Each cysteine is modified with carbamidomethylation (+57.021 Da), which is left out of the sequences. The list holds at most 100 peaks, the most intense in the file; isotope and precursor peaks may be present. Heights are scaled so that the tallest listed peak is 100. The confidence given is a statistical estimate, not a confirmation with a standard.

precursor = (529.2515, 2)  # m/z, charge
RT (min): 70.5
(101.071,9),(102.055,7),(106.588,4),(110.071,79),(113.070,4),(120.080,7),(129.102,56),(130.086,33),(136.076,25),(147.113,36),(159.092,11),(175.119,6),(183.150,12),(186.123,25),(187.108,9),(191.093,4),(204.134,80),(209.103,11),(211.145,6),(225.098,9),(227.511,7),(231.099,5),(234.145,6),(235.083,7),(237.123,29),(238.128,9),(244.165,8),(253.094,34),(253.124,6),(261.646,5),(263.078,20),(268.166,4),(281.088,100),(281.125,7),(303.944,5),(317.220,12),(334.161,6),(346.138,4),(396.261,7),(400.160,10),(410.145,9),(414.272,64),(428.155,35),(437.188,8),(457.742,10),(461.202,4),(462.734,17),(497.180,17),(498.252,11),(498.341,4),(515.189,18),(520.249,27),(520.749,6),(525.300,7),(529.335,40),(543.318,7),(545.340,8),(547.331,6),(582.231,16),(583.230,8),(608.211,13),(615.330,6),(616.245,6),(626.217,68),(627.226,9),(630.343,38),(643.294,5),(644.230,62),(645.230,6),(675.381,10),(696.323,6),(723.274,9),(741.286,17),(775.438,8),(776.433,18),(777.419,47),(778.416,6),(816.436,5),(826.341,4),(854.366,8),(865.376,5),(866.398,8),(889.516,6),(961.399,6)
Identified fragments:
147.11 y1
204.13 y2
317.22 y3
414.27 y4
543.32 y5
630.34 y6
777.42 y7
457.74 y8^2+
281.09 b2
428.16 b3
515.19 b4
644.23 b5
741.29 b6
854.37 b7
129.10 y1-H2O
130.09 y1-NH3
186.12 y2-H2O
187.11 y2-NH3
396.26 y4-H2O
525.30 y5-H2O
263.08 b2-H2O
410.15 b3-H2O
497.18 b4-H2O
626.22 b5-H2O
723.27 b6-H2O
253.09 a2
400.16 a3
520.25 precursor-H2O^2+
183.15 internal PL-CO
211.15 internal PL
268.17 internal PLG
461.20 internal FSEP
102.06 Imm-E
110.07 Imm-H
120.08 Imm-F
520.75 precursor-H2O^2+ isotope
627.23 b5-H2O isotope
645.23 b5 isotope
778.42 y7 isotope
Peptide candidates:
1. [Formyl]-DHFSEPLGK [0.90]
Theoretical neutral mass: 1056.4876 Da
Precursor mass error: +0.8 ppm
Explained intensity: 71%
Bond coverage: 8 of 8

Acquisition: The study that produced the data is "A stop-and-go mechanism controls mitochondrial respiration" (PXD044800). Sample origin: Saccharomyces cerevisiae. Experimental condition: material: mitochondria. Proteins were digested with trypsin. Instrument | Orbitrap Exploris 480.